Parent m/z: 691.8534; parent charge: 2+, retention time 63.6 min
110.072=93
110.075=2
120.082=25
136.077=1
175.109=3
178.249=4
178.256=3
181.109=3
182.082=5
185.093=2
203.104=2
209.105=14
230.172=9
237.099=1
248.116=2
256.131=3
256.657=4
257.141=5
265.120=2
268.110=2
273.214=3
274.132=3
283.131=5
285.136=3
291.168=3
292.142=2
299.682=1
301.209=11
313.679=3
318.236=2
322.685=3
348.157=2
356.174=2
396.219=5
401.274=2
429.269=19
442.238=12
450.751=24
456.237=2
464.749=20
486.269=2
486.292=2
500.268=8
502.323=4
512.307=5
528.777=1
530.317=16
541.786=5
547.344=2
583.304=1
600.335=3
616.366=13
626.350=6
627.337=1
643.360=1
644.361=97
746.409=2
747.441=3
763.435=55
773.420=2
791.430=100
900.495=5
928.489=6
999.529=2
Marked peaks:
182.082: y1 +Y
283.131: y2 +T
301.209: b1 +(tmt)-A
429.269: b2 +Q
530.317: b3 +T
644.361: b4 +N
791.430: b5 +F
928.489: b6 +H
464.749: b6++
999.529: b7 +A
500.268: b7++
265.120: y2-H2O
512.307: b3-H2O
626.350: b4-H2O
627.337: b4-NH3
773.420: b5-H2O
456.237: b6-NH3++
541.786: b8-H2O++
273.214: a1
401.274: a2
502.323: a3
616.366: a4
763.435: a5
900.495: a6
175.109: TT-CO internal
181.109: HA-CO internal
185.093: TT-H2O internal
203.104: TT internal
209.105: HA internal
257.141: FH-CO internal
285.136: FH internal
356.174: FHA internal
110.072: immonium H
120.082: immonium F
136.077: immonium Y
230.172: whole tag
Rank 1: (tmt)-AQTNFHATTY
Match probability: 99%
Modified residues: a TMT 6/10/11-plex tag on the N-terminus; Elemental formula: C59[13C]4H92N15[15N]O19; Theoretical neutral mass: 1381.6829 Da; Matched intensity: 85%; Source protein: Stage 0 sporulation protein A homolog (Dhaf_1568, B8FP93); Protein's organism: Desulfitobacterium hafniense; Precursor neutral mass: 1381.692 Da

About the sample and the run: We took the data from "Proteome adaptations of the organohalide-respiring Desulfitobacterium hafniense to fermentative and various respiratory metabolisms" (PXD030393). Sample source (organism): Desulfitobacterium hafniense DCB-2. Sample conditions: strain: DCB-2; material: cells; extract: OFF-Gel peptide fraction; fraction: 10. Protease used: trypsin. Which instrument and fragmentation? Orbitrap Fusion Lumos and HCD.